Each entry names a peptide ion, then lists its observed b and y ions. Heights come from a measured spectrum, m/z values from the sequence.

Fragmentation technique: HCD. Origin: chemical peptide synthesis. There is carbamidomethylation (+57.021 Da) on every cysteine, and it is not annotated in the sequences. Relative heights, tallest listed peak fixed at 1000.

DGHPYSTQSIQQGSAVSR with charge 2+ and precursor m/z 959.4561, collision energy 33
1608.7976 100 (y(15)) / 1511.7449 50 (y(14))
1348.6815 190 (y(13)) / 1261.6495 120 (y(12))
1160.6018 130 (y(11)) / 1086.4851 10 (b(10))
1032.5432 220 (y(10)) / 973.4010 30 (b(9))
945.5112 110 (y(9)) / 901.9426 60 (y(17)(2+))
886.3690 30 (b(8)) / 873.4319 60 (y(16)(2+))
832.4272 210 (y(8)) / 804.9025 190 (y(15)(2+))
758.3104 20 (b(7)) / 704.3686 110 (y(7))
657.2627 30 (b(6)) / 576.3100 140 (y(6))
570.2307 90 (b(5)) / 519.2885 30 (y(5))
432.2565 30 (y(4)) / 407.1674 70 (b(4))
361.2194 30 (y(3)) / 310.1146 1000 (b(3))
262.1510 60 (y(2)) / 175.1190 80 (y(1))

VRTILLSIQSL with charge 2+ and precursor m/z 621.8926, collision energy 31
1024.6514 720 (b(9)) / 896.5928 750 (b(8))
783.5087 1000 (b(7)) / 696.4767 520 (b(6))
583.3926 200 (b(5)) / 470.3085 70 (b(4))
347.1925 170 (y(3)) / 219.1339 500 (y(2))
132.1019 300 (y(1))

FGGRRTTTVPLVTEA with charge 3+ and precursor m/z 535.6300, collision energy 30
758.4175 190 (b(14)(2+)) / 693.8962 480 (b(13)(2+))
672.3857 170 (y(12)(2+)) / 643.3724 910 (b(12)(2+))
594.3351 600 (y(11)(2+)) / 593.8382 1000 (b(11)(2+))
537.2961 30 (b(10)(2+)) / 488.7698 240 (b(9)(2+))
439.2356 10 (b(8)(2+)) / 320.1452 90 (y(3))
219.0975 60 (y(2))

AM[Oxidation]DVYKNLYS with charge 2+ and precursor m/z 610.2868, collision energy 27
1114.5238 60 (b(9)) / 1001.4938 460 (y(8))
951.4604 1000 (b(8)) / 886.4669 110 (y(7))
838.3763 320 (b(7)) / 787.3985 390 (y(6))
724.3334 110 (b(6)) / 624.3351 170 (y(5))
596.2385 150 (b(5)) / 574.7682 20 (y(9)(2+))
557.7655 60 (b(9)(2+)) / 496.2402 20 (y(4))
476.2339 170 (b(8)(2+)) / 433.1751 250 (b(4))
419.6918 70 (b(7)(2+)) / 382.1973 10 (y(3))
362.6703 30 (b(6)(2+)) / 334.1067 380 (b(3))
269.1132 560 (y(2)) / 219.0798 350 (b(2))
106.0499 90 (y(1))

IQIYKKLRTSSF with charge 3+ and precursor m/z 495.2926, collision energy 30
1129.6365 40 (y(9)) / 966.5731 80 (y(8))
838.4781 160 (y(7)) / 710.3832 170 (y(6))
685.8932 700 (y(11)(2+)) / 659.8957 140 (b(11)(2+))
621.8639 1000 (y(10)(2+)) / 597.2991 70 (y(5))
565.3218 300 (y(9)(2+)) / 518.2973 10 (b(4))
483.7902 140 (y(8)(2+)) / 419.7427 40 (y(7)(2+))
355.2340 40 (b(3)) / 253.1183 50 (y(2))
242.1499 340 (b(2)) / 166.0863 610 (y(1))

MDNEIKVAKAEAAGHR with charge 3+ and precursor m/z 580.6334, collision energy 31
1137.6487 70 (y(11)) / 1100.5769 20 (b(10))
1029.5398 20 (b(9)) / 1009.5538 180 (y(10))
910.4854 320 (y(9)) / 901.4448 180 (b(8))
839.4482 230 (y(8)) / 830.4077 130 (b(7))
804.9263 780 (y(15)(2+)) / 747.4128 550 (y(14)(2+))
711.3533 1000 (y(7)) / 690.3913 200 (y(13)(2+))
686.3505 20 (b(13)(2+)) / 650.8319 30 (b(12)(2+))
640.3162 680 (y(6)) / 625.8701 570 (y(12)(2+))
615.3134 90 (b(11)(2+)) / 603.2443 140 (b(5))
569.3280 750 (y(11)(2+)) / 550.7921 170 (b(10)(2+))
515.2735 50 (b(9)(2+)) / 511.2736 950 (y(5))
505.2805 250 (y(10)(2+)) / 490.1602 420 (b(4))
455.7463 230 (y(9)(2+)) / 451.2260 20 (b(8)(2+))
440.2365 550 (y(4)) / 420.2278 200 (y(8)(2+))
415.7075 30 (b(7)(2+)) / 369.1993 360 (y(3))
366.1733 20 (b(6)(2+)) / 361.1176 230 (b(3))
356.1803 180 (y(7)(2+)) / 320.6617 40 (y(6)(2+))
312.1779 50 (y(2)) / 256.1404 50 (y(5)(2+))
247.0747 480 (b(2)) / 220.6219 30 (y(4)(2+))
185.1033 20 (y(3)(2+)) / 175.1190 510 (y(1))